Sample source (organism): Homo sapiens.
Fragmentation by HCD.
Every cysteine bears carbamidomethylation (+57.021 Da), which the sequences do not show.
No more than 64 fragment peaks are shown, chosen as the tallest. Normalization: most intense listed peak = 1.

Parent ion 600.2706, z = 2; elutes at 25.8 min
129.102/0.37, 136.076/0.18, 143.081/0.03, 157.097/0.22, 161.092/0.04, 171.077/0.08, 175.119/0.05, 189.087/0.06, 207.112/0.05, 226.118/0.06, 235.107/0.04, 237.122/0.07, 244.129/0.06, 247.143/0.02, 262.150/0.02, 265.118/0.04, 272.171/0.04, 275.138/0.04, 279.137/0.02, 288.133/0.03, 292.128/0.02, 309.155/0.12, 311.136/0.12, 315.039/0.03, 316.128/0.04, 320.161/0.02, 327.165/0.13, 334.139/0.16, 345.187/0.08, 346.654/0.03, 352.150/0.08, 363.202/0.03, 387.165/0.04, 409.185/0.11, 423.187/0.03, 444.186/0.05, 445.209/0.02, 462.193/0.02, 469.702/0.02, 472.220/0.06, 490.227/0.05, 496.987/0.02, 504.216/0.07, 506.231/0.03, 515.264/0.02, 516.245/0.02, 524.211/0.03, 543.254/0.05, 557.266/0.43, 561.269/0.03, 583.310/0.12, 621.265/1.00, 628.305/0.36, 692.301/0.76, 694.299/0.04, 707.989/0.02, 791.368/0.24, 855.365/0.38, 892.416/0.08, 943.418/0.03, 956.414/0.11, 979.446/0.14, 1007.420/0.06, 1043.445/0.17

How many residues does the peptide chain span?
11 residues.

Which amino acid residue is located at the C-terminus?
R, that is, arginine.

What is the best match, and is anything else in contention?
GVSTYAPDM[Oxidation]SR
P(correct): 99%

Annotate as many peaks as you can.
a2 (129.102), imm Y (136.076), b2 (157.097), int ST-CO (161.092), int ST-H2O (171.077), y1 (175.119), int ST (189.087), int YA-CO (207.112), b3-H2O (226.118), int YA (235.107), int TY-CO (237.122), b3 (244.129), y2 (262.150), int TY (265.118), y5-CH4SO++ (279.137), y5++ (311.136), b4-H2O (327.165), int STY-H2O (334.139), y3-CH4SO (345.187), y6++ (346.654), int STY (352.150), y3 (409.185), int STYA (423.187), y8-H2O++ (469.702), b5-H2O (490.227), y4 (524.211), y5-CH4SO (557.266), b6-H2O (561.269), y5 (621.265), y6-CH4SO (628.305), y6 (692.301), y7-CH4SO (791.368), y7 (855.365), y8-CH4SO (892.416), y8 (956.414), y9-CH4SO (979.446), b10-H2O (1007.420), y9 (1043.445)